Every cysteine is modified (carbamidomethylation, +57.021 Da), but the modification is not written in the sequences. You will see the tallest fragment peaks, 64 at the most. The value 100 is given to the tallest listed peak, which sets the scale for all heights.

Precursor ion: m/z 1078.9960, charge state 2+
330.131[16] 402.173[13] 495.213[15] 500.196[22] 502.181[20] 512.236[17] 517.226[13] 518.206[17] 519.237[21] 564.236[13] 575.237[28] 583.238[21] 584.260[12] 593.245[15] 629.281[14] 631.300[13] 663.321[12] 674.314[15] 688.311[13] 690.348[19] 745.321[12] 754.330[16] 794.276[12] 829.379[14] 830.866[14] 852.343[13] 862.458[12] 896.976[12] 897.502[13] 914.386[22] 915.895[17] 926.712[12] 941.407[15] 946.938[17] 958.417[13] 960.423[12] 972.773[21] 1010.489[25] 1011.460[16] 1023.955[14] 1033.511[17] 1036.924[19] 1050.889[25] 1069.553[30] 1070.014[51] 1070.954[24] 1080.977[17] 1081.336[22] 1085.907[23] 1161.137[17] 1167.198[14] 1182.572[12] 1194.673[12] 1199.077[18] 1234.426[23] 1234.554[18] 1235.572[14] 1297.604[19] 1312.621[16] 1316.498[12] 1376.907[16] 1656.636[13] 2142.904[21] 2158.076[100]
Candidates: {"ESTEAQSLEATYENLEQSK": "tentative"}
Neutral mass: 2155.977 Da
Peak annotations: 500.20 -> b5-H2O+, 518.21 -> b5+, 958.42 -> b9-NH3+, 1010.49 -> y8+, 1182.57 -> y10+

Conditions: The sample material stems from Mus musculus. Sample details: material: sperm from caudal epididymis; time: 8 weeks old; multiplexed genotypes: Tmem232 knockout and wild type. Digestion: trypsin. Recorded on timsTOF Pro. Where isotope peaks gave a fragment's charge, it was converted to its singly charged m/z.